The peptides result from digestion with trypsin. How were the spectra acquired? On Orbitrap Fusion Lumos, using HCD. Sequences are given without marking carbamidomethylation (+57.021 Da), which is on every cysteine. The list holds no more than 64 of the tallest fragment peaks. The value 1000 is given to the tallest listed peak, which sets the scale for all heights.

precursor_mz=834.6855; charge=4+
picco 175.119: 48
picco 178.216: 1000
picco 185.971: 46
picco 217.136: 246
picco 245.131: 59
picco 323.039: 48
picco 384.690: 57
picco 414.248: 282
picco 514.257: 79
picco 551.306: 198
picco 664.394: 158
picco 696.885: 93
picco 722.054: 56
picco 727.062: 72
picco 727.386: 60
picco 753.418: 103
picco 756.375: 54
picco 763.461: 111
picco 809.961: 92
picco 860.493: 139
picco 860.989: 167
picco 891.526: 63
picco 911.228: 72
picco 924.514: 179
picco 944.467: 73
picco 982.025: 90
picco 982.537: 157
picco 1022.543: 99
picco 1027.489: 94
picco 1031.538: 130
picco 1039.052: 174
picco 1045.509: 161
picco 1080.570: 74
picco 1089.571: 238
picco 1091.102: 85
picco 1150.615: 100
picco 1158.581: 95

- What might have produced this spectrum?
  MIQDGKGDVTITNDGATILK[GG]QMQVLHPAAR (very strong, 99%)

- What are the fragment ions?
  y1	175.119
a2	217.136
b2	245.131
y4	414.248
b10-H2O(2+)	514.257
y5	551.306
y6	664.394
y11(2+)	696.885
y12(2+)	753.418
y7	763.461
y13(2+)	809.961
y14(2+)	860.493
y14(2+)+i	860.989
y8	891.526
y16(2+)	924.514
b9	944.467
y17(2+)	982.025
y9	1022.543
b10-H2O	1027.489
y18(2+)	1039.052
b10	1045.509
y19-H2O(2+)	1080.570
y19(2+)	1089.571
y10	1150.615
b11	1158.581

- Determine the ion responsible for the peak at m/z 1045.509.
  The peak at m/z 1045.509 is b10: the first 10 residues (MIQDGKGDVT), charge 1+.

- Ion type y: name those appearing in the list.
  y1, y4, y5, y6, y7, y8, y9, y10, y11, y12, y13, y14, y16, y17, y18 and y19.

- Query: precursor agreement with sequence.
  By calculation the m/z is 834.6854, which means an error of +0.1 ppm.

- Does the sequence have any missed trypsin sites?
  No cut occurred after K6, so the count is 1.